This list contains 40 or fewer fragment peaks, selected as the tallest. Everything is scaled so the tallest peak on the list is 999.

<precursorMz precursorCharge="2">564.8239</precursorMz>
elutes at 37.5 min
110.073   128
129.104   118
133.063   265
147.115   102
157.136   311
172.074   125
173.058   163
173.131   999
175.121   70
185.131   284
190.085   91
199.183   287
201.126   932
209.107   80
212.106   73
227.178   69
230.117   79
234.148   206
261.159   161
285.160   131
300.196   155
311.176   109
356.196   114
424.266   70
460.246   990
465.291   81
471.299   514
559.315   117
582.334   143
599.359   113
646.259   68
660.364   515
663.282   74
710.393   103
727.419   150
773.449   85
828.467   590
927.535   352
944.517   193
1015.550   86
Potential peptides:
#1 LANGITVPESK (secure, 99%)
Modifications: none
Calculated mass: 1127.6186 Da
Precursor error: +12.9 ppm
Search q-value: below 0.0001
Measured neutral mass: 1127.633 Da
Residues whose order the peaks leave open: N3-G4, P8-E9
Labelled peaks:
110.073   128 "n/a"
129.104   118 "y1-18"
133.063   265 "n/a"
147.115   102 "y1"
157.136   311 "a2"
172.074   125 "n/a"
173.058   163 "n/a"
173.131   999 "n/a"
175.121   70 "n/a"
185.131   284 "b2"
190.085   91 "n/a"
199.183   287 "n/a"
201.126   932 "n/a"
209.107   80 "n/a"
212.106   73 "n/a"
227.178   69 "n/a"
230.117   79 "n/a"
234.148   206 "y2"
261.159   161 "n/a"
285.160   131 "int NGI"
300.196   155 "n/a"
311.176   109 "n/a"
356.196   114 "b4"
424.266   70 "n/a"
460.246   990 "y4"
465.291   81 "n/a"
471.299   514 "n/a"
559.315   117 "y5"
582.334   143 "n/a"
599.359   113 "n/a"
646.259   68 "n/a"
660.364   515 "y6"
663.282   74 "n/a"
710.393   103 "n/a"
727.419   150 "n/a"
773.449   85 "y7"
828.467   590 "n/a"
927.535   352 "n/a"
944.517   193 "y9"
1015.550   86 "y10"

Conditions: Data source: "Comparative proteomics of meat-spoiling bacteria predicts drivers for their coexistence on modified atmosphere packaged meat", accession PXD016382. Recorded for this sample: material: bacterial cells; medium: meat simulation medium; time: exponential growth phase. Protease for the digest: trypsin. Peptides were fragmented with HCD and the spectra were recorded on Q Exactive HF-X.